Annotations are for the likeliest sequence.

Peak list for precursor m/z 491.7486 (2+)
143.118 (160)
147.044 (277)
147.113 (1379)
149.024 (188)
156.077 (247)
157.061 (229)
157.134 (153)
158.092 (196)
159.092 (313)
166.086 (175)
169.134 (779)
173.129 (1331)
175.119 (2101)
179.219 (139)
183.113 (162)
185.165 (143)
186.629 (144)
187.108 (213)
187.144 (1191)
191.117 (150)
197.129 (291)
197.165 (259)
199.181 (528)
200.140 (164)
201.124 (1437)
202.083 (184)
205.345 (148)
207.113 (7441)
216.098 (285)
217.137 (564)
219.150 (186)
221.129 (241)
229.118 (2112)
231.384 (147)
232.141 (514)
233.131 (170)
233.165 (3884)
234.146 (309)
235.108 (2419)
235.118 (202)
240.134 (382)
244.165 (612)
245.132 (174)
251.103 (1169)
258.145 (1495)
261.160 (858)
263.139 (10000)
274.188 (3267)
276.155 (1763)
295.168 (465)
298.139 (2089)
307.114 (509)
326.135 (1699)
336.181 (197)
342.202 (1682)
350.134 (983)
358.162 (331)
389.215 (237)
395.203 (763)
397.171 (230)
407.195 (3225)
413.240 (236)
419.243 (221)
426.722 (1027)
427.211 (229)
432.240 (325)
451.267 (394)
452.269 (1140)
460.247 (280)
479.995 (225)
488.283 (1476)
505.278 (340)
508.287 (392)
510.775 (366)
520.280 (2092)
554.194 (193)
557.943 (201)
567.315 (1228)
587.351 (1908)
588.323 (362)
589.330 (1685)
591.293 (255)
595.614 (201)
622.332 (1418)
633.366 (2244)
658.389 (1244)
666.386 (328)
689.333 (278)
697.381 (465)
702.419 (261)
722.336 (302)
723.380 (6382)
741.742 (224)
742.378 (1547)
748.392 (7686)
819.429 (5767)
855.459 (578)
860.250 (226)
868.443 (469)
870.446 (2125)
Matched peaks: 147.11 is y1 +K | 276.16 is y2 +E | 407.20 is y3 +M | 520.28 is y4 +L | 633.37 is y5 +L | 748.39 is y6 +D | 819.43 is y7 +A | 235.11 is b2 +YA | 350.13 is b3 +D | 258.15 is y2-H2O | 689.33 is b6-H2O | 207.11 is a2 | 342.20 is int DLL | 413.24 is int ADLL
Peptide call: YADLLMEK, 99%
Mods: none | Elemental formula: C44H71N9O14S | Monoisotopic mass: 981.4841 Da | Bonds covered: 7 of 7 | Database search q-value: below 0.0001 | Neutral mass: 981.483 Da

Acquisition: Species: Mus musculus. Recorded for this sample: material: RNA pull-down eluate from differentiated neuronal cell lysate; extract: desthiobiotinylated RNA affinity purification. The enzyme used for digestion was trypsin. Instrument = Q Exactive HF. Fragment peaks have been charge-reduced to 1+ wherever their charge could be determined.